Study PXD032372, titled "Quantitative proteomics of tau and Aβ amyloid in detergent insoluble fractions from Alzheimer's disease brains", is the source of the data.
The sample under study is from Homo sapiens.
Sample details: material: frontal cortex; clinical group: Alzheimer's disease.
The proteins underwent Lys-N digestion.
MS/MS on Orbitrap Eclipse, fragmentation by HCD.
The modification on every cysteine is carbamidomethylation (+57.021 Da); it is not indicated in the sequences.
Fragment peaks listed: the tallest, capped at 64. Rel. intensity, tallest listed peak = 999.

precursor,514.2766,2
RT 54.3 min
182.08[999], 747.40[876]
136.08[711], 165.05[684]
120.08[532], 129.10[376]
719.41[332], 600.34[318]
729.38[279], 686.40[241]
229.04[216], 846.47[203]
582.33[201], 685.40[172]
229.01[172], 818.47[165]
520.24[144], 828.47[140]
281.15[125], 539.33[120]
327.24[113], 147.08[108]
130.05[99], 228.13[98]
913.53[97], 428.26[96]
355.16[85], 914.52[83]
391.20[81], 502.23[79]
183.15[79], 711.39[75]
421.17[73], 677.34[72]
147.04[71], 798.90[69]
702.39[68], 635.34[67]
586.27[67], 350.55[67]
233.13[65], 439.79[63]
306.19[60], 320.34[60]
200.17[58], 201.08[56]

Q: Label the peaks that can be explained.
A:
120.08 → imm(F)
136.08 → imm(Y)
182.08 → y1
200.17 → a2
281.15 → y2
327.24 → b3
391.20 → internal GSFV
421.17 → internal EGSF
582.33 → b6-18
600.34 → b6
719.41 → a7
747.40 → b7
846.47 → b8

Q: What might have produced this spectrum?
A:
1. KVVEGSFVY, 99%